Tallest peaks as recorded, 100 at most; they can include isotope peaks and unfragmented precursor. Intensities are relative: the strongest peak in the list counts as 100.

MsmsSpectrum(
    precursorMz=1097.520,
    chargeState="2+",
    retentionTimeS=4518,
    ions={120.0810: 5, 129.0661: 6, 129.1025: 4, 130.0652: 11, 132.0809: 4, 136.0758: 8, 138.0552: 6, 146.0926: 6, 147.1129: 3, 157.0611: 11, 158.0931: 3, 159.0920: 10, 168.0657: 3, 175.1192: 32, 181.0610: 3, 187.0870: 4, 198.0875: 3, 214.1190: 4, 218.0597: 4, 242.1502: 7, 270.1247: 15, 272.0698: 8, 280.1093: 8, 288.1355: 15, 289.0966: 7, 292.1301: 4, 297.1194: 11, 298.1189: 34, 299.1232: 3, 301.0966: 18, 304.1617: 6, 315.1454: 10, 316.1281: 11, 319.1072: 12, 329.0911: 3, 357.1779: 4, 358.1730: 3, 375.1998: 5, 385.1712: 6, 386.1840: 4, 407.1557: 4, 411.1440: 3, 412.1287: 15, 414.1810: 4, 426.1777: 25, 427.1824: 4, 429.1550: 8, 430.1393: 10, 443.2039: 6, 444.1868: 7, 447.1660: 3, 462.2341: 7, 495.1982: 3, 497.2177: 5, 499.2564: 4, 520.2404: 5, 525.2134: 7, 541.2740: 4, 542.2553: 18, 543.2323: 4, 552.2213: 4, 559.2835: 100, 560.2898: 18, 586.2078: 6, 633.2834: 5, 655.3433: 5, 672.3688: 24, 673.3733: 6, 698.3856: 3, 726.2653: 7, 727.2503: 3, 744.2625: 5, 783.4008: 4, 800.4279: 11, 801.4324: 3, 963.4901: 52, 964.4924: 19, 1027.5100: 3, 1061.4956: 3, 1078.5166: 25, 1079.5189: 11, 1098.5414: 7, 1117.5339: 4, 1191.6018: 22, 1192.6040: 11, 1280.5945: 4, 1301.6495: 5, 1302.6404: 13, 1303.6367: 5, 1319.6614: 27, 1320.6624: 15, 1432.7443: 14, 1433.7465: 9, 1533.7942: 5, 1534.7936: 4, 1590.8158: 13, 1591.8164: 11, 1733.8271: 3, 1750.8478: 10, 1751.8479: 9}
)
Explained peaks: 175.1192 y(1) +R, 304.1617 y(2) +E, 375.1998 y(3) +A, 462.2341 y(4) +S, 559.2835 y(5) +P, 672.3688 y(6) +L, 800.4279 y(7) +Q, 963.4901 y(8) +Y, 1078.5166 y(9) +D, 1191.6018 y(10) +L, 1319.6614 y(11) +Q, 1432.7443 y(12) +I, 1533.7942 y(13) +T, 1590.8158 y(14) +G, 1750.8478 y(15) +C(+57.02), 316.1281 b(2) +EW, 444.1868 b(3) +Q, 158.0931 y(1)-NH3, 358.1730 y(3)-NH3, 541.2740 y(5)-H2O, 542.2553 y(5)-NH3, 655.3433 y(6)-NH3, 783.4008 y(7)-NH3, 1061.4956 y(9)-NH3, 1301.6495 y(11)-H2O, 1302.6404 y(11)-NH3, 1733.8271 y(15)-NH3, 298.1189 b(2)-H2O, 426.1777 b(3)-H2O, 586.2078 b(4)-H2O, 288.1355 a(2), 218.0597 internal-C(+57.02)G, 242.1502 internal-IQ, 289.0966 internal-QC(+57.02), 292.1301 internal-YQ, 301.0966 internal-C(+57.02)GT-H2O, 315.1454 internal-WQ, 319.1072 internal-C(+57.02)GT, 357.1779 internal-QLD, 385.1712 internal-PSAE, 407.1557 internal-DYQ, 447.1660 internal-QC(+57.02)GT, 520.2404 internal-QLDY, 136.0758 imm(Y), 159.0920 imm(W), 299.1232 b(2)-H2O isotope, 427.1824 b(3)-H2O isotope, 560.2898 y(5) isotope, 673.3733 y(6) isotope, 801.4324 y(7) isotope, 964.4924 y(8) isotope, 1079.5189 y(9) isotope, 1192.6040 y(10) isotope, 1303.6367 y(11)-NH3 isotope, 1320.6624 y(11) isotope, 1433.7465 y(12) isotope, 1534.7936 y(13) isotope, 1591.8164 y(14) isotope, 1751.8479 y(15) isotope
Plausible peptides: {"EWQC(+57.02)GTIQLDYQLPSAER": "confident"}
Modifications: carbamidomethylation on C4
Calculated monoisotopic mass: 2193.0161 Da
Backbone bonds with an ion: 16 of 17
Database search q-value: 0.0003
Protein: Threonine--tRNA ligase (thrS, Q73NR2)
Protein positions: 421-438
Protein's organism: Treponema denticola
Neutral mass: 2193.025 Da
Stretches of unproven order: E1-W2

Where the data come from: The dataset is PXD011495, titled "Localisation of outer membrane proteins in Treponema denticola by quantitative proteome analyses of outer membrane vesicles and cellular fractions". Taxonomy: Treponema denticola ATCC 35405. The sample: strain: ATCC 35405. The sample was digested using trypsin. Instrument: Q Exactive (fragmentation by HCD).